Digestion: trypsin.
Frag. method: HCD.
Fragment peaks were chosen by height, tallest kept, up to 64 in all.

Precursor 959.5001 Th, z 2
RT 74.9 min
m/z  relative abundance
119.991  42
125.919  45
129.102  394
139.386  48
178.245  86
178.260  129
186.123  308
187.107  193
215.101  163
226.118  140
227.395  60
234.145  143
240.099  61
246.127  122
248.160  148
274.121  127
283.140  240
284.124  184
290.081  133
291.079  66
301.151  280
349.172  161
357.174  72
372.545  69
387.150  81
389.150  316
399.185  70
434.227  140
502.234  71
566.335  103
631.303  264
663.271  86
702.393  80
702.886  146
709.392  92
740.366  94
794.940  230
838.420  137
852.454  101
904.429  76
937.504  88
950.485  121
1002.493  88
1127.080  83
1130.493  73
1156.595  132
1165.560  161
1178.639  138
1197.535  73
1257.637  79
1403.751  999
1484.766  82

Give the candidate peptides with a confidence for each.
#1 DVDGKPQIQVEFKGETK (almost certain)

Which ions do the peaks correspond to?
248.16	y2
434.23	y4
709.39	y6
838.42	y7
937.50	y8
1178.64	y10
1403.75	y12
702.39	y12^2+
794.94	y14^2+
852.45	y15^2+
215.10	b2
387.15	b4
740.37	b7
1484.77	b13
129.10	y1-H2O
187.11	a2
950.49	precursor-H2O^2+
301.15	internal-DGK
357.17	internal-QVE

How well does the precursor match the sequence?
Computed m/z 959.4995, giving +0.7 ppm error.

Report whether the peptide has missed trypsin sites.
1 (after K13).

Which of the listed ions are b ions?
b2, b4, b7 and b13.